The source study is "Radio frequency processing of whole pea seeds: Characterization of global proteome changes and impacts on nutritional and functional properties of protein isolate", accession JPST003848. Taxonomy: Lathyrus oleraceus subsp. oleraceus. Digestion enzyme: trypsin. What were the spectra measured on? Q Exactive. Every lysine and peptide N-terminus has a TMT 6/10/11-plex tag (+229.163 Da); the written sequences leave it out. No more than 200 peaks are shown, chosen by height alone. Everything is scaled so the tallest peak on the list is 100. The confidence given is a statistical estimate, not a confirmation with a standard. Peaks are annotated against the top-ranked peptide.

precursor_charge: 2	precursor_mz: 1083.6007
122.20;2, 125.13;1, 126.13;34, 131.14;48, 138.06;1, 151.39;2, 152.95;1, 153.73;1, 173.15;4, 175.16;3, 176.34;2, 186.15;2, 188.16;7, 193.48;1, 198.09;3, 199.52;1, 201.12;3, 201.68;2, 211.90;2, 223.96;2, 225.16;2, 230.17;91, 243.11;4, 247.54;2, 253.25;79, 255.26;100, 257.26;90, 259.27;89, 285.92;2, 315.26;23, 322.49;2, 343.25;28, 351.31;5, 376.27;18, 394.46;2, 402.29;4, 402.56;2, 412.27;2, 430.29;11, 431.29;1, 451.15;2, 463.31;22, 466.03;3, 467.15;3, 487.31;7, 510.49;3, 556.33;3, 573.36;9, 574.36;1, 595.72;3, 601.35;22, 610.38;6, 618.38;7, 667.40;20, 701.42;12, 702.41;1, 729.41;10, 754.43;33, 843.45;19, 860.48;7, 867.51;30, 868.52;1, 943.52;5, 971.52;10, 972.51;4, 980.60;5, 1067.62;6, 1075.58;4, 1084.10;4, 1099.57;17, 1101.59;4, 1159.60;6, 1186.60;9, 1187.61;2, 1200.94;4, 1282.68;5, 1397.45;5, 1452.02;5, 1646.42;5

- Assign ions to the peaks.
  m/z 376.27: y1 +K
m/z 463.31: y2 +S
m/z 610.38: y3 +F
m/z 667.40: y4 +G
m/z 754.43: y5 +S
m/z 867.51: y6 +L
m/z 980.60: y7 +I
m/z 1067.62: y8 +S
m/z 343.25: b1 +L
m/z 430.29: b2 +S
m/z 487.31: b3 +G
m/z 601.35: b4 +N
m/z 729.41: b5 +Q
m/z 843.45: b6 +N
m/z 971.52: b7 +Q
m/z 1099.57: b8 +Q
m/z 1186.60: b9 +S
m/z 412.27: b2-H2O
m/z 315.26: a1
m/z 402.29: a2
m/z 573.36: a4
m/z 701.42: a5
m/z 943.52: a7
m/z 230.17: whole tag
m/z 126.13: reporter ion
m/z 131.14: reporter ion
m/z 431.29: b2 isotope
m/z 574.36: a4 isotope
m/z 702.41: a5 isotope
m/z 868.52: y6 isotope
m/z 1187.61: b9 isotope

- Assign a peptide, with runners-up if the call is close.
  - LSGNQNQQSILSGFSK | high